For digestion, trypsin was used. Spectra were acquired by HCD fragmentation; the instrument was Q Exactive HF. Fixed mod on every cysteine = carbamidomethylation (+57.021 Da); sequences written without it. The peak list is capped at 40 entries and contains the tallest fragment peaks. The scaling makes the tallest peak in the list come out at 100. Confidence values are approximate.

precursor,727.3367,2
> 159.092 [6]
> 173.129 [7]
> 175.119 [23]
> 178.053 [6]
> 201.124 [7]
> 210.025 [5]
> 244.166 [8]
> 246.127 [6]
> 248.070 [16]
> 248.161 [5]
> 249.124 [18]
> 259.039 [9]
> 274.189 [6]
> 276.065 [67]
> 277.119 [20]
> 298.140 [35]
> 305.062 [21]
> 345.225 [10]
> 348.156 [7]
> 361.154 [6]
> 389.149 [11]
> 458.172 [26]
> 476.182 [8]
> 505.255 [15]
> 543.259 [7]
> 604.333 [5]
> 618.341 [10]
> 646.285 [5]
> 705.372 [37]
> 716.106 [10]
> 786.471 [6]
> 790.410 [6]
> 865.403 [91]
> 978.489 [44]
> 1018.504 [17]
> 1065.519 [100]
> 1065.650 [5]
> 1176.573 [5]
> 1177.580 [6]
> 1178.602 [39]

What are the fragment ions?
{"175.119": "y1", "274.189": "y2", "345.225": "y3", "505.255": "y4", "618.341": "y5", "705.372": "y6", "865.403": "y7", "978.489": "y8", "1065.519": "y9", "1178.602": "y10", "276.065": "b2", "389.149": "b3", "476.182": "b4", "458.172": "b4-18", "248.070": "a2", "361.154": "a3", "173.129": "internal LS-28", "201.124": "internal LS"}

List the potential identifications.
DCLSLCSLCAVR
Estimated confidence: 99%

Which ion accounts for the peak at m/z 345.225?
The peak at m/z 345.225 is y3: the last 3 residues (AVR), charge 1+.